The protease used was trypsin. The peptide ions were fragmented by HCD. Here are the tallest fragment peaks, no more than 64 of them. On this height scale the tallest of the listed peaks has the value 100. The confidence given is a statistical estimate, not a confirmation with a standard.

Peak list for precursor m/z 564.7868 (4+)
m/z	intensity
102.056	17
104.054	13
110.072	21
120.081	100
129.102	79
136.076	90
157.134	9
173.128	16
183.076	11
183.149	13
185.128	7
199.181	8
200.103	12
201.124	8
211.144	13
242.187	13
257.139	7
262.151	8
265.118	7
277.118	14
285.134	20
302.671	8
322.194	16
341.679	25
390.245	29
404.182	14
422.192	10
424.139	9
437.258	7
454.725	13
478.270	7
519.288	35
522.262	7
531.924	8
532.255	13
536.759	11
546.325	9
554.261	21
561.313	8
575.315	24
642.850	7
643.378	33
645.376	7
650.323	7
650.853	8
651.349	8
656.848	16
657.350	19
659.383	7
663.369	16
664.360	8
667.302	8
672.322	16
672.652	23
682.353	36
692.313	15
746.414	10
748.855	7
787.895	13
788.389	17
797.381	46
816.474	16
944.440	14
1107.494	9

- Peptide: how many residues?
  Its length is 17 residues.

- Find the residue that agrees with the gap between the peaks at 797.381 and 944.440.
  Measured gap 147.059 versus residue mass 147.068: a match to phenylalanine (F).

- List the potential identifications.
  LKHFHPLFEYFDYESRK
Estimated probability: 99%
Lower-ranked matches: none

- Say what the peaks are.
  120.081: imm(F); 136.076: imm(Y); 129.102: y1-H2O; 797.381: y6; 682.353: y5; 519.288: y4; 390.245: y3; 341.679: y5 2+; 575.315: b9 2+; 672.652: y15 3+ isotope; 554.261: y8 2+; 110.072: imm(H); 285.134: int(HF); 657.350: b10 2+ isotope; 788.389: y12-H2O 2+; 102.056: imm(E); 663.369: b5; 656.848: b10 2+; 672.322: y15 3+; 692.313: y10 2+; 944.440: y7; 277.118: int(FE); 242.187: b2; 532.255: y12 3+ isotope; 787.895: b12 2+; 211.144: int(PL); 183.149: int(PL-CO); 422.192: int(HFH); 1107.494: y8; 531.924: y12 3+; 437.258: b7 2+; 257.139: int(HF-CO); 650.323: int(PLFEY); 748.855: y11 2+

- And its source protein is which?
  Vacuolar protein sorting-associated protein 35 (VPS35, Q96QK1), residues 418 to 434.

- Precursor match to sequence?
  Calculation gives m/z 564.7864, hence an error of +0.8 ppm.

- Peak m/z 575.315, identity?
  You are looking at b9 2+ at m/z 575.315, which corresponds to the first 9 residues (LKHFHPLFE), charge 2+.